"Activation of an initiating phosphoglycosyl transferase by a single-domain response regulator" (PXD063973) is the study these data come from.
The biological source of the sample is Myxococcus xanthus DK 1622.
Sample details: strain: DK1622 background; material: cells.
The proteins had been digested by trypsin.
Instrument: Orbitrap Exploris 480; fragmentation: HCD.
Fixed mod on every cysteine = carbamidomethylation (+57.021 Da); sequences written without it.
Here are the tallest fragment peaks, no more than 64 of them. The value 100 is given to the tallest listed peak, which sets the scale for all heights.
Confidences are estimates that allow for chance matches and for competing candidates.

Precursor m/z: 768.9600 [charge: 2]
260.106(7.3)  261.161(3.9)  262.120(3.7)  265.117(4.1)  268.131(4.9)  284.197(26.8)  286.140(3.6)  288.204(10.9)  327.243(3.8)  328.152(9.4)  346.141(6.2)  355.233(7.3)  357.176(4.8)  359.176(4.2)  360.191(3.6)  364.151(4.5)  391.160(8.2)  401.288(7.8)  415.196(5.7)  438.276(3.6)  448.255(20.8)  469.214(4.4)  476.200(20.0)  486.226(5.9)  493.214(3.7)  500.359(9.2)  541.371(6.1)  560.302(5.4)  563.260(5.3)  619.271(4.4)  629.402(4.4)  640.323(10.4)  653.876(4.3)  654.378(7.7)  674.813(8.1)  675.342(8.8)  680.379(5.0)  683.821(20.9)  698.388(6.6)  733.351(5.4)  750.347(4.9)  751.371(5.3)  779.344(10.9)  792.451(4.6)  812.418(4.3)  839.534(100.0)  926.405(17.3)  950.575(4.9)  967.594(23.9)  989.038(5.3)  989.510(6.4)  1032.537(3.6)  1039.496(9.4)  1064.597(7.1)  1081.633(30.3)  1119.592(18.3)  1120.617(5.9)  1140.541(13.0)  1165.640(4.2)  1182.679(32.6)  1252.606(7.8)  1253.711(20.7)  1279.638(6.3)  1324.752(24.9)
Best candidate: VLAATNQPLEVLLR
Match probability: 0.99
PTMs: none
Molecular formula: C69H121N19O20
Calculated mass: 1535.9035 Da
Bonds covered: 10 of 13
Protein's organism: Myxococcus xanthus
Order not fixed by the main ion series: V1-L2, P8-L9, L13-R14
Assignments: 839.534 is y(7), 1182.679 is y(10), 1081.633 is y(9), 284.197 is b(3), 1324.752 is y(12), 967.594 is y(8), 1253.711 is y(11), 1119.592 is b(11)-NH3, 288.204 is y(2), 500.359 is y(4), 401.288 is y(3), 654.378 is y(12)-NH3 2+, 355.233 is b(4), 1064.597 is y(9)-NH3, 698.388 is b(7), 415.196 is internal ATNQ, 680.379 is b(7)-H2O, 950.575 is y(8)-NH3, 629.402 is y(5), 653.876 is y(12)-H2O 2+, 1165.640 is y(10)-NH3, 438.276 is b(5)-H2O